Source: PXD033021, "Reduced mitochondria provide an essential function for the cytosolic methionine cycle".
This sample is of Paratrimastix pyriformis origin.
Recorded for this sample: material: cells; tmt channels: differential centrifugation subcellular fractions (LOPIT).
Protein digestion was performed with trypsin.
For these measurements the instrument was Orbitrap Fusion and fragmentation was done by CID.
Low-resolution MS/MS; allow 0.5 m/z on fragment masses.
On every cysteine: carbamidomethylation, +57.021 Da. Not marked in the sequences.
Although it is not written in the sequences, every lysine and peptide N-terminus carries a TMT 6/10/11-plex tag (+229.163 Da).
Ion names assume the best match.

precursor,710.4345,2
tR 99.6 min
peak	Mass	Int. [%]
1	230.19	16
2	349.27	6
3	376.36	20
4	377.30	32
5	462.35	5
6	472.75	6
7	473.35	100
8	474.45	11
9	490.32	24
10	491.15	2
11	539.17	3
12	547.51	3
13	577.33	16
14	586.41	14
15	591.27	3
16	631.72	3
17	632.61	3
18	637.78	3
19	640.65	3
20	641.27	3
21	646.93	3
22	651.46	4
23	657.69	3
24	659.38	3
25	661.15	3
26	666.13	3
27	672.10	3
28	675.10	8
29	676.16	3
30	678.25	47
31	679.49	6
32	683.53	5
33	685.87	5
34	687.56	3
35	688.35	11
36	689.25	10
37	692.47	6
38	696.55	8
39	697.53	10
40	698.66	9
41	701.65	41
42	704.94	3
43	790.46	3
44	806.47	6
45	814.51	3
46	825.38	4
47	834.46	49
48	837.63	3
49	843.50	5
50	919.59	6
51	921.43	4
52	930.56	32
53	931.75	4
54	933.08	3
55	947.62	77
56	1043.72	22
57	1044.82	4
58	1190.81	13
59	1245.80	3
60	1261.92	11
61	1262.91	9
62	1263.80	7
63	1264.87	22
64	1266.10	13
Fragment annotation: 349.27 a1; 376.36 y1; 377.30 b1; 462.35 a2; 473.35 y2; 474.45 y2 isotope; 490.32 b2; 491.15 b2 isotope; 577.33 b3; 586.41 y3; 688.35 b4-H2O; 697.53 y4-NH3; 701.65 prec-H2O^2+; 806.47 a5; 834.46 b5; 843.50 y5; 919.59 a6; 930.56 y6; 931.75 y6 isotope; 947.62 b6; 1043.72 y7; 1044.82 y7 isotope
Ranking:
1. FISEQLPK: firm, 99%
Modifications: only the fixed ones
Monoisotopic mass: 1418.8539 Da
Precursor mass error: +0.4 ppm
Bond coverage: 6 of 7
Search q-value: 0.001
Protein match: mRNA 5'-phosphatase (PAPYR_3204, A0ABQ8UN10)
Organism: Paratrimastix pyriformis
Precursor neutral mass: 1418.854 Da
Order not fixed by the main ion series: E4-Q5